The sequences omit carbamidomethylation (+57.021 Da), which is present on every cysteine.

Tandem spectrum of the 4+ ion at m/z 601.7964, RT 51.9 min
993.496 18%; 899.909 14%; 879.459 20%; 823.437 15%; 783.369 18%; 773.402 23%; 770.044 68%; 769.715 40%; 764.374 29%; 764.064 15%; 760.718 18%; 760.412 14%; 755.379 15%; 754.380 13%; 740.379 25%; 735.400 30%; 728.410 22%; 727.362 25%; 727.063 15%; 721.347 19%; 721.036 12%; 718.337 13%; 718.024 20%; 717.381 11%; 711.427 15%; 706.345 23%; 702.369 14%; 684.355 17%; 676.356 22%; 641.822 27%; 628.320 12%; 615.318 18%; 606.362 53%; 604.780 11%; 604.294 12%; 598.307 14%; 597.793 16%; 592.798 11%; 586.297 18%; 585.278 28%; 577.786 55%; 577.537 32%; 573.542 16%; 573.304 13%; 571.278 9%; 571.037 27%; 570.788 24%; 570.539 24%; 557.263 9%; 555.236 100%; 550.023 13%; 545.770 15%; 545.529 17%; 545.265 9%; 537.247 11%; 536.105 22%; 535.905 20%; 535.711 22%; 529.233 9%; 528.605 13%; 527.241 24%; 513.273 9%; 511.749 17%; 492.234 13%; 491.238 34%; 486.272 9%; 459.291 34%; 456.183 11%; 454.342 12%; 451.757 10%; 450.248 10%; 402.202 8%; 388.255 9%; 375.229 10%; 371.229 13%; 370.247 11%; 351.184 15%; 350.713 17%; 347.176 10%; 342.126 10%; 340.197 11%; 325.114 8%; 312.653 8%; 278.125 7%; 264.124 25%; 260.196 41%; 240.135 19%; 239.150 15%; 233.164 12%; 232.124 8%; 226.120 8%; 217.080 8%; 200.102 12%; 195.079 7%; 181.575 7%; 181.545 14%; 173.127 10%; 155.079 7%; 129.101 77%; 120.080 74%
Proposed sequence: GM[Oxidation]HGGVPGGKQFIENGSEFAQKL, 0.98
Mods: oxidation on M2
Elemental formula: C105H162N30O33S
Mass error: -3.2 ppm
Bond coverage: 12 of 22
Protein: Extracellular glycoprotein lacritin (LACRT, Q9GZZ8)
Residues: 105-127
Taxon: Homo sapiens
Measured neutral mass: 2403.156 Da
Identified fragments: 555.236 [b(6)], 120.080 [immonium F], 606.362 [y(5)], 260.196 [y(2)], 491.238 [b(6)-CH4SO], 459.291 [y(4)], 735.400 [y(6)], 585.278 [b(12)(2+)], 641.822 [b(13)(2+)], 527.241 [a(6)], 706.345 [b(14)(2+)], 879.459 [y(8)], 993.496 [y(9)], 783.369 [b(16)-NH3(2+)], 511.749 [b(11)(2+)], 899.909 [b(18)(2+)], 371.229 [y(3)-NH3], 370.247 [y(3)-H2O], 340.197 [internal-PGGK], 717.381 [y(6)-H2O], 342.126 [b(3)], 557.263 [b(17)(3+)], 388.255 [y(3)], 278.125 [b(6)(2+)]

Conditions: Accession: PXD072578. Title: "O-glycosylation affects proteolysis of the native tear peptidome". organism=Homo sapiens. Endogenous (native) tear fluid peptides were profiled to characterise circulating O-glycopeptides and how O-glycan proximity affects proteolytic cleavage. Tear fluid from two individual donors and one pooled sample was analysed label-free without enzymatic digestion. Prep note: protease digestion skipped. Data were collected with HCD fragmentation on Orbitrap Eclipse.